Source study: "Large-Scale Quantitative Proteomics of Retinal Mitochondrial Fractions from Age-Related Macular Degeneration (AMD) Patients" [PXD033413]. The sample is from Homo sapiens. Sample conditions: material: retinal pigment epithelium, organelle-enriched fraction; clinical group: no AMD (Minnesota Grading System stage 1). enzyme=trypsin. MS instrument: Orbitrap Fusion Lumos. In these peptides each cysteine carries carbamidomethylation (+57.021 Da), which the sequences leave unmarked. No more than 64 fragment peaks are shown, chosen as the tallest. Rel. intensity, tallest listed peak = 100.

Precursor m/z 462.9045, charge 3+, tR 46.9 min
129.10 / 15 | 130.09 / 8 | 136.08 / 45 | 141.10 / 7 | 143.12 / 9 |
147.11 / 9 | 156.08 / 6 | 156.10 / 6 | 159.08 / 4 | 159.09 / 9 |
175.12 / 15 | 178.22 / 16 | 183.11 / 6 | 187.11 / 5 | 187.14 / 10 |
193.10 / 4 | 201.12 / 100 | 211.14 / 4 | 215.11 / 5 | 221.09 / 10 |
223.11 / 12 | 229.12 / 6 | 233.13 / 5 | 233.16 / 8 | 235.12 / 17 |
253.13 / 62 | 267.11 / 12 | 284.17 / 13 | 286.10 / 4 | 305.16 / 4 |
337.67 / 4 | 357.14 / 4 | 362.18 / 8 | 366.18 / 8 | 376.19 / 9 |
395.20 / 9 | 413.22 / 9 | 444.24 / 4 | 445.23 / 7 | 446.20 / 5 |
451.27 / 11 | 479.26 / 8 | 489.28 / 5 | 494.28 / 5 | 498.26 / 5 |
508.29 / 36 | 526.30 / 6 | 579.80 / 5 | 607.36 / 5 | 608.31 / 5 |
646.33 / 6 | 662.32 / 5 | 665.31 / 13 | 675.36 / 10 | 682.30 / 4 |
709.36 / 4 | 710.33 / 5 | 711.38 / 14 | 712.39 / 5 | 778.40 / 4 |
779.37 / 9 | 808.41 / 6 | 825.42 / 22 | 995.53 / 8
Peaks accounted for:
201.12 → a(2)+
136.08 → immonium Y
508.29 → y(4)-H2O+
825.42 → y(7)+
129.10 → y(1)-H2O+
711.38 → y(6)+
284.17 → y(2)+
221.09 → YG internal
395.20 → y(3)-H2O+
413.22 → y(3)+
147.11 → y(1)+
995.53 → y(9)+
130.09 → y(1)-NH3+
229.12 → b(2)+
808.41 → y(7)-NH3+
526.30 → y(4)+
498.26 → y(9)++
579.80 → y(10)++
193.10 → YG-CO internal
Peptide: DIYGLNGQIEHK
Chance of being right: 0.99
Mods: none | Molecular formula: C61H95N17O20 | Monoisotopic mass: 1385.6939 Da | Mass error: -1.6 ppm | Protein match: Lipid droplet-associated hydrolase (LDAH, Q9H6V9) | Protein positions: 108-119 | Residues the ladder does not order: D1-I2, G4-L5, G7-Q8
Apparently also in the isolation window: HEVLEGNVGYLR [z=3] - y(1)+ 175.12, b(2)+ 267.11, b(3)+ 366.18, y(3)+ 451.27, b(4)+ 479.26, y(5)+ 607.36, b(5)+ 608.31, b(7)+ 779.37